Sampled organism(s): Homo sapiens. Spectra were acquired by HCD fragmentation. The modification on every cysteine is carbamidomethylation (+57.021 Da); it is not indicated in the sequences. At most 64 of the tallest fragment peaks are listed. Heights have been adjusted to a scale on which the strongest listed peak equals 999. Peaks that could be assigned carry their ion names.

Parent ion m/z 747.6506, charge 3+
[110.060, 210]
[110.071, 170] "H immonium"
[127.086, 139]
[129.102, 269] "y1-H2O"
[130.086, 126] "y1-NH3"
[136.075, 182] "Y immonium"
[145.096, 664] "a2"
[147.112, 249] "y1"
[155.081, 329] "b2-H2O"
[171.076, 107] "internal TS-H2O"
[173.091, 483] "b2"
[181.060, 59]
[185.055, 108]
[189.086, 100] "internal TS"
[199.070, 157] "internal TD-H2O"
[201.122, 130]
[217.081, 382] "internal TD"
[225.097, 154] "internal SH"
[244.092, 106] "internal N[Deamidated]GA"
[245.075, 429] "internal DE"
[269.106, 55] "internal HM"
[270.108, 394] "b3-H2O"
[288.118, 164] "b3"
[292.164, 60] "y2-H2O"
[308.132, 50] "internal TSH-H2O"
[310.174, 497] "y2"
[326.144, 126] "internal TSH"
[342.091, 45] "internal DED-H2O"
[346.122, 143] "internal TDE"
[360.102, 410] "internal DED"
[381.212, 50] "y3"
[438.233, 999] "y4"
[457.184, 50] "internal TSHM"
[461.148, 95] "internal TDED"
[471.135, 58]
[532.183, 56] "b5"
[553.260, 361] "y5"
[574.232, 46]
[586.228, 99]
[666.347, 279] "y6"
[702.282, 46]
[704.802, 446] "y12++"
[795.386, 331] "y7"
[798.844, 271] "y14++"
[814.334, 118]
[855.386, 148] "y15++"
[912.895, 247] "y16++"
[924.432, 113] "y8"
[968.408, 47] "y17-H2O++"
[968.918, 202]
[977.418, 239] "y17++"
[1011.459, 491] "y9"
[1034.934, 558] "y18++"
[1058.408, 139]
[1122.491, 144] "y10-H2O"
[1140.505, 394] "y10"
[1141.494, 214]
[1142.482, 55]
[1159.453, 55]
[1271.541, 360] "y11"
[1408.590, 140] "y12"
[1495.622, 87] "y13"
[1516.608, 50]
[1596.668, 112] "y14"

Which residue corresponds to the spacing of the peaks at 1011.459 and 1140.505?
The two peaks differ by 129.046; this matches glutamate (E), residue mass 129.043.

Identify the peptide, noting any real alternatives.
ATDEDITSHMESEELN[Deamidated]GAYK [99%]